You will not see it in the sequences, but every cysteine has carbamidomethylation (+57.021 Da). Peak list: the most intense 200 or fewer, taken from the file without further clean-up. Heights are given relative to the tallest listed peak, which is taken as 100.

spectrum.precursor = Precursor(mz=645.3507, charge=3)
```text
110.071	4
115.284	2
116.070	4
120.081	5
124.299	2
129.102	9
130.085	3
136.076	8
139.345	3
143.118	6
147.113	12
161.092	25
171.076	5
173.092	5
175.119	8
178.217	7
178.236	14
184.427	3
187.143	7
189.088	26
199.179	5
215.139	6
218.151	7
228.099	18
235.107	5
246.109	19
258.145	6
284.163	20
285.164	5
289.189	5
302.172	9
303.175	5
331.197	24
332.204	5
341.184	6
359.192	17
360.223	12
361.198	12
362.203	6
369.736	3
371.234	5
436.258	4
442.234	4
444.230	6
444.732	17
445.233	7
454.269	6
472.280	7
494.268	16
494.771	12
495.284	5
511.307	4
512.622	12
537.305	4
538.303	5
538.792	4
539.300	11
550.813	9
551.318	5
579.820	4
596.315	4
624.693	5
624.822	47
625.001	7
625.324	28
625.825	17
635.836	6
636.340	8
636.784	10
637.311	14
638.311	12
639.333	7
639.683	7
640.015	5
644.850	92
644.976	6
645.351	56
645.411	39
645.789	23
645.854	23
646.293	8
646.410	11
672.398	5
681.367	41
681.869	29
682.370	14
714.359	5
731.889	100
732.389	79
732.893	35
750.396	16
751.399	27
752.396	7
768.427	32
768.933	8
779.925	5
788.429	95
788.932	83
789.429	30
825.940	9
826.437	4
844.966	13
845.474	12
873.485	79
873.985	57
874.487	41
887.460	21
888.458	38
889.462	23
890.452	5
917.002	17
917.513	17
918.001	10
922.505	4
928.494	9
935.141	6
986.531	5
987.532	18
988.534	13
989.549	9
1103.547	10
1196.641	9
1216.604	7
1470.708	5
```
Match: TSGLLTIGDRFGGALDAAAK (prob. 99%)
Modified residues: none
Chemical formula: C84H140N24O28
Calculated monoisotopic mass: 1933.0269 Da
Matched intensity: 58%
Bond coverage: 13 of 19
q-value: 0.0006
Protein's organism: Mus musculus
Measured neutral mass: 1933.030 Da
Specificity: one end was not made by the enzyme
Annotation: imm(F) = 120.081; y1-H2O = 129.102; y1-NH3 = 130.085; y1 = 147.113; a2 = 161.092; b2-H2O = 171.076; int. LT-CO = 187.143; b2 = 189.088; int. LT = 215.139; y2 = 218.151; b3-H2O = 228.099; b3 = 246.109; int. SGL = 258.145; y3 = 289.189; a4 = 331.197; a4 iso1 = 332.204; b4-H2O = 341.184; b4 = 359.192; y4 = 360.223; int. RFG = 361.198; int. RFG iso1 = 362.203; b5-H2O = 454.269; b5 = 472.280; y11^2 = 538.792; y12^2 = 596.315; y13^2 = 624.822; y13^2 iso1 = 625.324; y13^2 iso2 = 625.825; prec-NH3^3 = 639.683; prec-NH3^3 iso1 = 640.015; prec^3 = 645.351; y14^2 = 681.367; y14^2 iso1 = 681.869; y14^2 iso2 = 682.370; y15^2 = 731.889; y15^2 iso1 = 732.389; y15^2 iso2 = 732.893; y16-NH3^2 = 779.925; y16^2 = 788.429; y16^2 iso1 = 788.932; y16^2 iso2 = 789.429; y17^2 = 844.966; y17^2 iso1 = 845.474; y18^2 = 873.485; y18^2 iso1 = 873.985; y18^2 iso2 = 874.487; y19^2 = 917.002

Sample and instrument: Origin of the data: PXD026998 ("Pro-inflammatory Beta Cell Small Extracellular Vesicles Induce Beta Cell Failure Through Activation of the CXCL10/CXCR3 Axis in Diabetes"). The sample derives from Mus musculus. Experimental condition: strain: MIN6; material: small extracellular vesicles from beta cells; treatment: pro-inflammatory cytokines. Peptides were generated by digestion with trypsin. Peptides were fragmented with HCD and the spectra were recorded on Orbitrap Fusion Lumos.